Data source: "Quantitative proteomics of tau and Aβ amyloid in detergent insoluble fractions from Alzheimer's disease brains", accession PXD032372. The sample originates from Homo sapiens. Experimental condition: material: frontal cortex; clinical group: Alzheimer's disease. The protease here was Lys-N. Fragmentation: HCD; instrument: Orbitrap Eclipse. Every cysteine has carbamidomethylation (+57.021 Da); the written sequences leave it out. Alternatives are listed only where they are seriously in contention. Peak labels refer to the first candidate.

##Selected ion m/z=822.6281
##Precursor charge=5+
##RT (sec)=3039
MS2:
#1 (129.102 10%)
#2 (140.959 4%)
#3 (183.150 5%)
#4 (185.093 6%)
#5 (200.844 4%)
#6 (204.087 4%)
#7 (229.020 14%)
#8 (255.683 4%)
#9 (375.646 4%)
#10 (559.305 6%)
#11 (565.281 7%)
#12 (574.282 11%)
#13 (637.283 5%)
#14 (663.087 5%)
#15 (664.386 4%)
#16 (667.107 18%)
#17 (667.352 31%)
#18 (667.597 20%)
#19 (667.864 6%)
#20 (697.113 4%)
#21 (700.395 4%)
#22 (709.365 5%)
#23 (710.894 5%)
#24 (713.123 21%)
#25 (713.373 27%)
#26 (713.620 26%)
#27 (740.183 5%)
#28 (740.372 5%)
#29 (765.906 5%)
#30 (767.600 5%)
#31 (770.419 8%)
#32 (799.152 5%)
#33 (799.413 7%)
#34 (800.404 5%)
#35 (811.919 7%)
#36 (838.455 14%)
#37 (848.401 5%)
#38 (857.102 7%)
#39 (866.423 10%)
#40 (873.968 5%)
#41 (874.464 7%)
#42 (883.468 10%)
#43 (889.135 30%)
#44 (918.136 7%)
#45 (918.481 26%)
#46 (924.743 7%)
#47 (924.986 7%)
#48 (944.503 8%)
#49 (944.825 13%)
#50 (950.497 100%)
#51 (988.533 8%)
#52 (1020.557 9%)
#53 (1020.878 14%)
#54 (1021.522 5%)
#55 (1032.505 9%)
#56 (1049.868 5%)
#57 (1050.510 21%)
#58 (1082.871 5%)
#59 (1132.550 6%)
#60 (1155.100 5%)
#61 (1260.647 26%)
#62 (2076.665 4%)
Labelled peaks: int PS 185.093, y16+++ 559.305, b11-H2O++ 565.281, b11++ 574.282, int PSPPEE 637.283, y13++ 710.894, y22+++ 770.419, y23+++ 799.413, y16++ 838.455, b8-H2O 848.401, b8 866.423, y17++ 873.968, y17++ 13C 874.464, y26+++ 889.135, y27+++ 918.136, y28+++ 950.497, y30+++ 1020.557, b10-H2O 1032.505, b10 1050.510, y22++ 1155.100, b12 1260.647
Matches:
1) KTPSPPEEPSPLPSPTASPNHTLAPASPAPARPRSPSQTR, good, 90%
Modified residues: none | Molecular formula: C178H286N54O58 | Matched intensity: 44% | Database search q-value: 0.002 | From protein: Amphiphysin (AMPH, P49418) | Location: 259-298 | Organism: Homo sapiens | Order not fixed by the main ion series: K1-E8, P9-S10, P15-A17, P19-L23, P25-S27, P28-R40